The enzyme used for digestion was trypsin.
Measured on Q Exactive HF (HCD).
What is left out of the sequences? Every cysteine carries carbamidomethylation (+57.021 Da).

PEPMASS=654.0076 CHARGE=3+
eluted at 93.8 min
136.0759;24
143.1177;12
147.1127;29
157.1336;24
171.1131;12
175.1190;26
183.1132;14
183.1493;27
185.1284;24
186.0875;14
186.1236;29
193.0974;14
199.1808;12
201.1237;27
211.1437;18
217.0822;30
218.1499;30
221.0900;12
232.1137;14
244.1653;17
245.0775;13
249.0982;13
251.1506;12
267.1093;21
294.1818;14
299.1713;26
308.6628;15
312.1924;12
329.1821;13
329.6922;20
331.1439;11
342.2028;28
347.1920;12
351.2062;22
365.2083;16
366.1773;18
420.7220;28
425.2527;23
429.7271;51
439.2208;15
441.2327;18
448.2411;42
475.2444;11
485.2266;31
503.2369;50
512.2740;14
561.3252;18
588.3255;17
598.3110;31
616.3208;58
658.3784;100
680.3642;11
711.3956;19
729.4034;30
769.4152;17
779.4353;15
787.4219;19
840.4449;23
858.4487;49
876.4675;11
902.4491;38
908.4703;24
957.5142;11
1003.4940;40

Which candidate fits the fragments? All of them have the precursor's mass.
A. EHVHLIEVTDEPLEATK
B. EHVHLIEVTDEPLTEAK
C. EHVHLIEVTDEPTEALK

Final answer: B, EHVHLIEVTDEPLTEAK. The b and y ion matches total 18 for A, 20 for B and 17 for C.

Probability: 0.99
Interpreted peaks: 658.3784 is y_6; 616.3208 is b_5; 429.7271 is b_7^2; 503.2369 is b_4; 858.4487 is b_7; 448.2411 is y_4; 1003.4940 is y_9; 902.4491 is y_8; 485.2266 is b_4-18; 598.3110 is b_5-18; 217.0822 is int. TD; 729.4034 is b_6; 218.1499 is y_2; 147.1127 is y_1; 420.7220 is b_7-18^2; 342.2028 is int. IEV; 201.1237 is y_2-17; 183.1493 is int. PL-28; 840.4449 is b_7-18; 267.1093 is b_2; 329.6922 is y_6^2; 787.4219 is y_7; 711.3956 is b_6-18; 211.1437 is int. PL; 561.3252 is y_5; 366.1773 is b_3; 441.2327 is int. EPLT; 769.4152 is y_7-18; 588.3255 is a_5; 365.2083 is b_6^2; 308.6628 is b_5^2; 512.2740 is int. PLTEA; 294.1818 is int. PLT-18; 329.1821 is y_3-18; 245.0775 is int. DE; 249.0982 is b_2-18; 347.1920 is y_3; 312.1924 is int. PLT; 251.1506 is int. HL; 957.5142 is b_8; 475.2444 is a_4